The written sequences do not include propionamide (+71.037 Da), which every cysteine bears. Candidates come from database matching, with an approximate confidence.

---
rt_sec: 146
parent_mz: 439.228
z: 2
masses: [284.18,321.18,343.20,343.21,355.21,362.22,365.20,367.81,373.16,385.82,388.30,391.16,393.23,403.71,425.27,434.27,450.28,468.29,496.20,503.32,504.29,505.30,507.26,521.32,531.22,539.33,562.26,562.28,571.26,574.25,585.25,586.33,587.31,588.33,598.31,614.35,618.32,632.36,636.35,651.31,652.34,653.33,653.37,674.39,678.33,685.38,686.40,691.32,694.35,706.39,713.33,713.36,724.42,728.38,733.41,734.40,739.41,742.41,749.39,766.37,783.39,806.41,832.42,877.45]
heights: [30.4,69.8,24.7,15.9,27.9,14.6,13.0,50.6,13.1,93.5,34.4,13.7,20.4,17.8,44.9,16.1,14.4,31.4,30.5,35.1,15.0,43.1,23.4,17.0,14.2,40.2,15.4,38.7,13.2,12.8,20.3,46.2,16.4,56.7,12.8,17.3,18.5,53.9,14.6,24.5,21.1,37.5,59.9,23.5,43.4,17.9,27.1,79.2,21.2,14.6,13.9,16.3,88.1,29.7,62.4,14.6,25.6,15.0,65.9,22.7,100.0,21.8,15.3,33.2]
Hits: {"AGPM(+15.99)ALSSK": "very likely"}
Calculated mass: 876.4375 Da | Intensity explained: 16% | Source protein: Microtubule-associated protein 1A (MAP1A, P78559) | Organism: Homo sapiens | Measured neutral mass: 876.441 Da
Matched peaks: 321.18: y3, 373.16: b4, 403.71: y8^2, 434.27: y4, 505.30: y5, 652.34: y6, 713.33: b8-H2O, 749.39: y7, 806.41: y8, 877.45: p

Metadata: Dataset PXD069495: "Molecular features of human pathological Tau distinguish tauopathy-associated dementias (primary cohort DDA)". The biological material was derived from Homo sapiens. Sample details: material: cerebral cortex; clinical group: Alzheimer disease; extract: sarkosyl-insoluble fraction. Protein digestion was performed with trypsin. Analysis was carried out on timsTOF Pro.